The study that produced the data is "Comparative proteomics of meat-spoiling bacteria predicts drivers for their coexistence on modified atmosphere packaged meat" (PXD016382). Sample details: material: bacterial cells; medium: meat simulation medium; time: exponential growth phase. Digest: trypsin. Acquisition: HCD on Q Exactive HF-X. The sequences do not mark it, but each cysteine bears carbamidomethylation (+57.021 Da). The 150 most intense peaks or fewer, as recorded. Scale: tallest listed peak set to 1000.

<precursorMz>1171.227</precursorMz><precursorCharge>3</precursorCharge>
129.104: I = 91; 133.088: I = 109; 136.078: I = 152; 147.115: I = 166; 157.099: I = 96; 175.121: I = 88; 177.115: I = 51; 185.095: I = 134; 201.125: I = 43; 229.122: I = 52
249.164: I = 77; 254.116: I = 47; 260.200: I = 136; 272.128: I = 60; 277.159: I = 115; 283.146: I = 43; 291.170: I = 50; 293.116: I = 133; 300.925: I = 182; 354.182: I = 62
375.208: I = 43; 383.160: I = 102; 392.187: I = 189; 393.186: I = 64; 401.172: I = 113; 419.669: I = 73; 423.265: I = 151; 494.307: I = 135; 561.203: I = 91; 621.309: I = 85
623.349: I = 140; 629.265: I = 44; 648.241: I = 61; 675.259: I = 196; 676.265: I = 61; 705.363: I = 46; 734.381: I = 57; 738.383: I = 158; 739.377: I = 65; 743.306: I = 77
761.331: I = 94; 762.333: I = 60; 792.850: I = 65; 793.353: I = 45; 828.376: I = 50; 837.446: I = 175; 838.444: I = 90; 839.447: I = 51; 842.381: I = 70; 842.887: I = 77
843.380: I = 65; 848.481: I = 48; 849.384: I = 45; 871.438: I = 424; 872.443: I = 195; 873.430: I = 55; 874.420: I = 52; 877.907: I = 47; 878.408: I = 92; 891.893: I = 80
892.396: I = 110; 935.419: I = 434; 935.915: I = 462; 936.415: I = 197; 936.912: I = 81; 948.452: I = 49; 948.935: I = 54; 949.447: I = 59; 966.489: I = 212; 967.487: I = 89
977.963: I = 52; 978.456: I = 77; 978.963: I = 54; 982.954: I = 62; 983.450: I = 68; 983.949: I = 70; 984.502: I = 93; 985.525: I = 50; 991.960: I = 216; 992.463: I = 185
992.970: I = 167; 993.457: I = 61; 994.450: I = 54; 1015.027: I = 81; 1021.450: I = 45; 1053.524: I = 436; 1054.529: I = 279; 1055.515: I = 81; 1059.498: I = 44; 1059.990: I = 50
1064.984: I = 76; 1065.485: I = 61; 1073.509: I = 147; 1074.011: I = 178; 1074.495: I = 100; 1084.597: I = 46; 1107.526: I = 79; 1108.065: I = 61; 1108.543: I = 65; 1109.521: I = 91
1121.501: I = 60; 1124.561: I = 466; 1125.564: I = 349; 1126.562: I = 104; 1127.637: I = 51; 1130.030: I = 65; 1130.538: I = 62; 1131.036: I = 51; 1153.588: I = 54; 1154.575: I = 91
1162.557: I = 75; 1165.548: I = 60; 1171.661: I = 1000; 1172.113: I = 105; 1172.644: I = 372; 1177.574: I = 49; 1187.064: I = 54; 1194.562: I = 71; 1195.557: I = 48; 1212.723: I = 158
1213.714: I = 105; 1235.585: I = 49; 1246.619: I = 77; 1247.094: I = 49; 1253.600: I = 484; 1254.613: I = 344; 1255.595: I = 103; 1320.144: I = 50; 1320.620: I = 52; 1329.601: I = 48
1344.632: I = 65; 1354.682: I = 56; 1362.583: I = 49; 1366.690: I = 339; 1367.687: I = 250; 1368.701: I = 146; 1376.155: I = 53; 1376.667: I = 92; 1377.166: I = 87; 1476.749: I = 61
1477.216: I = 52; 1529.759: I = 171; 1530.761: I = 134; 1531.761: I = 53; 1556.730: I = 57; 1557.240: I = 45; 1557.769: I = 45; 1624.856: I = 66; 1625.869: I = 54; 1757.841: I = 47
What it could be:
1. SPSECSILM(ox)YRDEVADLYLEASEVDEAYIK	99%
Mods: oxidation on M9; Elemental formula: C152H235N35O56S2; Share of listed intensity explained: 62%; Bond coverage: 25 of 29; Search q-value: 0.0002; Source protein: 5-dehydro-2-deoxygluconokinase (iolC, A0A1D2KH85); Position in protein: 107-136; Species: Brochothrix thermosphacta; Neutral mass: 3510.659 Da; Order taken from the database: S1-P2, Y10-E13
Fragment matches:
147.12	y1
260.20	y2
423.27	y3
494.31	y4
623.35	y5
738.38	y6
837.45	y7
966.49	y8
1053.52	y9
1124.56	y10
1253.60	y11
1366.69	y12
1529.76	y13
1757.84	y15
1376.16	y23²⁺
185.10	b2
272.13	b3
401.17	b4
561.20	b5
648.24	b6
761.33	b7
874.42	b8
1021.45	b9
792.85	b13²⁺
842.38	b14²⁺
877.91	b15²⁺
935.42	b16²⁺
991.96	b17²⁺
1073.51	b18²⁺
1130.03	b19²⁺
1194.56	b20²⁺
129.10	y1-H2O
1107.53	y10-NH3
1235.59	y11-H2O
1624.86	y14-H2O
254.12	b3-H2O
383.16	b4-H2O
743.31	b7-H2O
982.95	b17-H2O²⁺
1064.98	b18-NH3²⁺
1121.50	b19-NH3²⁺
1329.60	b23-NH3²⁺
157.10	a2
993.46	a9
1165.55	precursor-NH3³⁺
201.13	int(SI)
229.12	int(EV)
249.16	int(LY-CO)
277.16	int(LY)
392.19	int(DLY)
136.08	Y immonium
762.33	b7+i
793.35	b13²⁺+i
838.44	y7+i
839.45	y7+2i
842.89	b14²⁺+i
878.41	b15²⁺+i
935.92	b16²⁺+i
936.42	b16²⁺+2i
936.91	b16²⁺+3i
967.49	y8+i
983.45	b17-H2O²⁺+i
983.95	b17-H2O²⁺+2i
992.46	b17²⁺+i
992.97	b17²⁺+2i
1054.53	y9+i
1065.49	b18-NH3²⁺+i
1074.01	b18²⁺+i
1125.56	y10+i
1126.56	y10+2i
1130.54	b19²⁺+i
1131.04	b19²⁺+2i
1254.61	y11+i
1367.69	y12+i
1368.70	y12+2i
1376.67	y23²⁺+i
1377.17	y23²⁺+2i
1530.76	y13+i
1531.76	y13+2i
1625.87	y14-H2O+i